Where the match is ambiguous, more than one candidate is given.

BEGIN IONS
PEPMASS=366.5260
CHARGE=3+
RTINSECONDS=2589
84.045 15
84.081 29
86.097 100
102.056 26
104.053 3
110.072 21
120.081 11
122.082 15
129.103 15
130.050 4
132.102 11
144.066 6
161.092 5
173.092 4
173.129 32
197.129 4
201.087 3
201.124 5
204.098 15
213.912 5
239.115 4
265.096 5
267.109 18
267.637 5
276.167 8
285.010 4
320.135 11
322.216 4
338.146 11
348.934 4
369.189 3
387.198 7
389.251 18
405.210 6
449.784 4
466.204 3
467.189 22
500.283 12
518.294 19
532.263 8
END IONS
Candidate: HEAEIETRI
Confidence: confident
Other candidates: none
Chemical formula: C46H76N14O17 | Calculated monoisotopic mass: 1096.5513 Da | Bond coverage: 6 of 8 | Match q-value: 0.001 | Protein: Helicase SRCAP (SRCAP, Q6ZRS2) | Protein positions: 102-110 | Species: Homo sapiens | Measured neutral mass: 1096.556 Da
Matched peaks:
  86.097 immonium L/I
  102.056 immonium E
  467.189 b4
  110.072 immonium H
  518.294 y4
  389.251 y3
  267.109 b2
  84.045 immonium E-H2O
  500.283 y4-H2O
  338.146 b3
  320.135 b3-H2O
  132.102 y1
  387.198 int. ETR
  239.115 a2
  173.092 int. EA-CO
  201.087 int. EA
  369.189 int. ETR-H2O

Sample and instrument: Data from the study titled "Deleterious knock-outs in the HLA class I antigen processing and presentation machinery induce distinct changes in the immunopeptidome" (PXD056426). The biological source of the sample is Homo sapiens. The peptides under study were measured in the absence of a protease digestion step. Instrument used: Q Exactive HF. Fragmentation used: HCD.